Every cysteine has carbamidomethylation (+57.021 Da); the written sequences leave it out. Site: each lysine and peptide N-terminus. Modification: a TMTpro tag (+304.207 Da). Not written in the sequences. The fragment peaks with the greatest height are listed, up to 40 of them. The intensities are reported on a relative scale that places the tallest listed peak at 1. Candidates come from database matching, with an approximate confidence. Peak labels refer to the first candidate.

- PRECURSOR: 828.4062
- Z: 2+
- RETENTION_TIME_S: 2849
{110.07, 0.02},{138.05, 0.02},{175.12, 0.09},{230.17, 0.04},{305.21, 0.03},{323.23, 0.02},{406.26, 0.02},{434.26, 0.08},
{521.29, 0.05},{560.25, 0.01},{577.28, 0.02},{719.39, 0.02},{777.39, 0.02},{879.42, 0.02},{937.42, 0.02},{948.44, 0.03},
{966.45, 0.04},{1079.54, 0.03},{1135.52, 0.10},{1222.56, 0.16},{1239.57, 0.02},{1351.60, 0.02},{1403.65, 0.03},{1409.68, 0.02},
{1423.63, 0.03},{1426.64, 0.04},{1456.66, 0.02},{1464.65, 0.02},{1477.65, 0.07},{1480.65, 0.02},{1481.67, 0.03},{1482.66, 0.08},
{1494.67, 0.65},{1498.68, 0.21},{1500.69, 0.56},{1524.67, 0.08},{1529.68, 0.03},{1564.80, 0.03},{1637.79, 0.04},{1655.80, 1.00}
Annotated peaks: y1 = 175.12, y4 = 577.28, y6 = 777.39, y7 = 937.42, y9 = 1135.52, y10 = 1222.56, b1 = 434.26, b2 = 521.29, b4 = 719.39, b5 = 879.42, b6 = 966.45, b7 = 1079.54, b8 = 1239.57, y4-NH3 = 560.25, b6-H2O = 948.44, a1 = 406.26, precursor = 1655.80, intact tag = 305.21
Peptide call: ESPTCSICLER - very high
Mods: only the fixed ones
Elemental formula: C61[13C]7H115N17[15N]2O24S2
Monoisotopic mass: 1654.7979 Da
Mass error: -0.1 ppm
Share of listed intensity explained: 46%
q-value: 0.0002

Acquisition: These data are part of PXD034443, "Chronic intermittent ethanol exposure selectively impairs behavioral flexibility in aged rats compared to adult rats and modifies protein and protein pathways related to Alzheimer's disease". Sample origin: Rattus norvegicus. Conditions of this sample: material: hippocampus; time: young adult (8 weeks old at start); tmt mix: ethanol gavage and water gavage rats; fraction: 14. The proteins underwent trypsin digestion. Instrument: Q Exactive HF.